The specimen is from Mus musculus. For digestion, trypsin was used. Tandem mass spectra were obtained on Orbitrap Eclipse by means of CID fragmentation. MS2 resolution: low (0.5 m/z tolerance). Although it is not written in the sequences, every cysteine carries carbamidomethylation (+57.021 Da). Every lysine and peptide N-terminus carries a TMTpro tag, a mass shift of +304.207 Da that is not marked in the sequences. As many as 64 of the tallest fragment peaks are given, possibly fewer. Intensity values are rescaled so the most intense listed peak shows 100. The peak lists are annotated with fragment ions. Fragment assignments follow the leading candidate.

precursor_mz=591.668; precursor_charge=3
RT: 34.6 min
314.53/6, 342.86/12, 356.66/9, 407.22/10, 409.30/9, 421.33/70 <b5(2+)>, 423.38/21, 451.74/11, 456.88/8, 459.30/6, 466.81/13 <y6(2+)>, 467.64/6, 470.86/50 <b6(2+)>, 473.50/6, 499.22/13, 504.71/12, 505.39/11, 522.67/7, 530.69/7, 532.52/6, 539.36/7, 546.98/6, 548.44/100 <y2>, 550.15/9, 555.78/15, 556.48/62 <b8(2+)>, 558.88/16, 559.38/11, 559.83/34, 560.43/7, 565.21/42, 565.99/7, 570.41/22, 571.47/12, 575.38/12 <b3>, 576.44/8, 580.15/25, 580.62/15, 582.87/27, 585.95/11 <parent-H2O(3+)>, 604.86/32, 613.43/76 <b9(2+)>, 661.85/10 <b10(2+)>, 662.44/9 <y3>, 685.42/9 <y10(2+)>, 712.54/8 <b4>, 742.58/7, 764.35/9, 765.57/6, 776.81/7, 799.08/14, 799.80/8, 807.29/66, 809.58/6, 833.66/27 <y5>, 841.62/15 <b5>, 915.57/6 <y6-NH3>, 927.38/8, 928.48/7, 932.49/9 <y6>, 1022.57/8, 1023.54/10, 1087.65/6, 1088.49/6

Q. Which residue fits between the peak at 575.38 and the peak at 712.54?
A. The two peaks differ by 137.16; this matches histidine (H), residue mass 137.06.

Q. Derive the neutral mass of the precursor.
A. The expression (m/z − 1.00728) × 3 evaluates to 1771.982 Da.

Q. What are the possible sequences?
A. VNGHEVGNNPK, probability 0.99